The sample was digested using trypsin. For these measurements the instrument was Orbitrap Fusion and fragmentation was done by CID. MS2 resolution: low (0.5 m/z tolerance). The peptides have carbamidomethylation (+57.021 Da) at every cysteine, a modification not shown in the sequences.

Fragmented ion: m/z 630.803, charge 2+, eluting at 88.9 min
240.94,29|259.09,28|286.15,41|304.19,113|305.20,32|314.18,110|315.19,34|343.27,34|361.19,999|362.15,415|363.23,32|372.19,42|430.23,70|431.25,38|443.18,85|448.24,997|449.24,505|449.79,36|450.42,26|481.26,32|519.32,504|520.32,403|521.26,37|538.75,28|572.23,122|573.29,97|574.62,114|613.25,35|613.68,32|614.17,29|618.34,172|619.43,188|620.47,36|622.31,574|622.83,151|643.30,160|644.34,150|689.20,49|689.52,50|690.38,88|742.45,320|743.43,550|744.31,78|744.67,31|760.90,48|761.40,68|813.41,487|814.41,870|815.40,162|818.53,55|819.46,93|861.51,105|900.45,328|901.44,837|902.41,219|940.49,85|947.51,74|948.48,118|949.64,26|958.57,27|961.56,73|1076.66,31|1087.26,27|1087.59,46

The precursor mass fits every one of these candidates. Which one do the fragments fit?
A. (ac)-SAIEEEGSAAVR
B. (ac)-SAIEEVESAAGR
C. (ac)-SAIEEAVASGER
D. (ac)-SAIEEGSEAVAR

C, namely (ac)-SAIEEAVASGER.

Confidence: near certain, 99%
Annotated peaks: 304.19 -> y2, 314.18 -> b3, 343.27 -> y3-H2O, 361.19 -> y3, 430.23 -> y4-H2O, 443.18 -> b4, 448.24 -> y4, 519.32 -> y5, 572.23 -> b5, 618.34 -> y6, 643.30 -> b6, 689.52 -> y7, 742.45 -> b7, 813.41 -> b8, 818.53 -> y8, 900.45 -> b9, 947.51 -> y9